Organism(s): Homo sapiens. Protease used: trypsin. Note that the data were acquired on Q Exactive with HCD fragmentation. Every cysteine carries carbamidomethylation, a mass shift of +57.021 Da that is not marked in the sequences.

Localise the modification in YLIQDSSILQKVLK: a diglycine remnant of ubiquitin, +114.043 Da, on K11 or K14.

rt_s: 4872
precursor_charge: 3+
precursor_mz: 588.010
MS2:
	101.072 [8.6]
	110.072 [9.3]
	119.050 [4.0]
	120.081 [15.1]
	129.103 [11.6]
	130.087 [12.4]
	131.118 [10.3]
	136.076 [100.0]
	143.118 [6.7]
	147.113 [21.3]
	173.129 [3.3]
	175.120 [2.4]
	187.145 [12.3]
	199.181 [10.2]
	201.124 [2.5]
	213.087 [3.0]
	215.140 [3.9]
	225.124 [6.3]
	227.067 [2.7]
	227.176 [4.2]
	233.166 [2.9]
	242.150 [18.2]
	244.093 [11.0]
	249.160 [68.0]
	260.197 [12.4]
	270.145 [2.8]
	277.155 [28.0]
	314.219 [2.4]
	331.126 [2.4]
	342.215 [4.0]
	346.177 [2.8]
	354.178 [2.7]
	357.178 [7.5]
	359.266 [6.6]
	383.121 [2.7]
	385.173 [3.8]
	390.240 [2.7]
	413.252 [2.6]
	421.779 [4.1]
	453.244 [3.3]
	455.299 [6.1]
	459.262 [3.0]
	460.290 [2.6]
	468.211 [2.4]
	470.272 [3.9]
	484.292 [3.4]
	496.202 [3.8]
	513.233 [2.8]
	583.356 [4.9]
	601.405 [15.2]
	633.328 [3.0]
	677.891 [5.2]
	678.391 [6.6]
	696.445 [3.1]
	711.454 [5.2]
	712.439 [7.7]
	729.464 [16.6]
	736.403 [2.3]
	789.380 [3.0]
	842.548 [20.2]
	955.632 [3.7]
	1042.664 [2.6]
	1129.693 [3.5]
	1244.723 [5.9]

K11 bears the modification, and the peptide is YLIQDSSILQK(gg)VLK. On the basis of y(1)+ at 147.113, y(2)+ at 260.197 and y(3)+ at 359.266, the site that fits is K11, not K14.

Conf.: confident
Ions assigned: {"101.07": "imm. Q", "129.10": "y(1)-H2O+", "130.09": "y(1)-NH3+", "136.08": "imm. Y", "147.11": "y(1)+", "173.13": "int. SI-CO", "199.18": "int. LI-CO", "201.12": "int. SI", "227.18": "int. LI", "242.15": "int. IQ", "244.09": "int. QD", "249.16": "a(2)+", "260.20": "y(2)+", "277.16": "b(2)+", "314.22": "int. K(gg)V-CO", "331.13": "int. QDS", "342.22": "int. K(gg)V", "357.18": "int. IQD", "359.27": "y(3)+", "390.24": "b(3)+", "421.78": "y(6)++", "455.30": "int. K(gg)VL", "470.27": "int. QK(gg)V", "484.29": "int. LQK(gg)", "583.36": "int. LQK(gg)V", "601.41": "y(4)+", "633.33": "b(5)+", "677.89": "y(11)-H2O++", "678.39": "y(11)-H2O++ M+1", "712.44": "y(5)-NH3+", "729.46": "y(5)+", "789.38": "b(7)-H2O+", "842.55": "y(6)+", "955.63": "y(7)+", "1042.66": "y(8)+", "1129.69": "y(9)+", "1244.72": "y(10)+"}